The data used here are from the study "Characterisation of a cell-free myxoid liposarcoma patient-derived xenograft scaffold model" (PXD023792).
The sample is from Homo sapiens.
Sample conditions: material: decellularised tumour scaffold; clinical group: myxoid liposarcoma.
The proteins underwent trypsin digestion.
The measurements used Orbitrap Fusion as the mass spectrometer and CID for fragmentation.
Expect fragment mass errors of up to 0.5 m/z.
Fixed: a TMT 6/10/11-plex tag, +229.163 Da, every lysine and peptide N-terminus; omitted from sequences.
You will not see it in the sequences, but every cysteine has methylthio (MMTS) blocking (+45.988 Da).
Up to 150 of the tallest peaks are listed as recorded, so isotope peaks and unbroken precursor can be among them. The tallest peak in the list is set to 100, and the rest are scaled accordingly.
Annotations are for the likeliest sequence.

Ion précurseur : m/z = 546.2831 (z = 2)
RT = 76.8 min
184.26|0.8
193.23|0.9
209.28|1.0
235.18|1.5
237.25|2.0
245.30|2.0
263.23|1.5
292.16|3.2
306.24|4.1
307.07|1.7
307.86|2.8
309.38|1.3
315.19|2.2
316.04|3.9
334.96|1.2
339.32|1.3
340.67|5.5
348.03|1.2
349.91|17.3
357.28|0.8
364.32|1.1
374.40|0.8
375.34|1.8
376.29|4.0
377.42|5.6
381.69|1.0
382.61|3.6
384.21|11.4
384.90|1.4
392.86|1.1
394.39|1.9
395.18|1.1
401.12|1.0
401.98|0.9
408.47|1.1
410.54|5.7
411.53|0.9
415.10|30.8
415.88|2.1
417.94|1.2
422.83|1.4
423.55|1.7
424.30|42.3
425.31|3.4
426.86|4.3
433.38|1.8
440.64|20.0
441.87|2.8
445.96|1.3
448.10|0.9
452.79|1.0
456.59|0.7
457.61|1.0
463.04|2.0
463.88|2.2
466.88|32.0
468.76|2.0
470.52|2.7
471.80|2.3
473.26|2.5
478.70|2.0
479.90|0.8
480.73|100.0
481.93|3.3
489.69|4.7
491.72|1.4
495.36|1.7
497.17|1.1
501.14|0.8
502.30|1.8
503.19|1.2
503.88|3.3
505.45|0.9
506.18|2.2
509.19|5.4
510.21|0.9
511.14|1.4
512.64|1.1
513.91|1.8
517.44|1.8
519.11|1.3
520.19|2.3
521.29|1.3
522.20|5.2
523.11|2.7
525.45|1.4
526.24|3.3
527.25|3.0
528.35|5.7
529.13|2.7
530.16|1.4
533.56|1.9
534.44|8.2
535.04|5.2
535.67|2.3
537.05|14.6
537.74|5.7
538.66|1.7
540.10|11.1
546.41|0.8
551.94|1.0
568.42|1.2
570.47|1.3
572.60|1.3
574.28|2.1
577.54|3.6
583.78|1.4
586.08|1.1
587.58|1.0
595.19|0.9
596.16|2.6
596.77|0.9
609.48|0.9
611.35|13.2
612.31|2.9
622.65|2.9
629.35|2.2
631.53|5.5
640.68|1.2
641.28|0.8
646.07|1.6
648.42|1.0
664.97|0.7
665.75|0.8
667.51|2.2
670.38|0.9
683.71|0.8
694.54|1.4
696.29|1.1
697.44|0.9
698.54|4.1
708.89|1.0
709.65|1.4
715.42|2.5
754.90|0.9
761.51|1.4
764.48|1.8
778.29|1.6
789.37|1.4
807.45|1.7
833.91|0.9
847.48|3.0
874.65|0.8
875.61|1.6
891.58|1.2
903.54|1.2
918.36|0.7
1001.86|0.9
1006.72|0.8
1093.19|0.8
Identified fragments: 245.30 y2, 715.42 y6, 377.42 b1, 611.35 b3, 698.54 b4, 349.91 b4++, 847.48 b5, 424.30 b5++, 480.73 b6++, 376.29 y3-H2O, 537.05 parent-H2O++, 612.31 b3 M+1
Peptide call: FPHSCLL
How sure: 75%
Alternative assignments: none found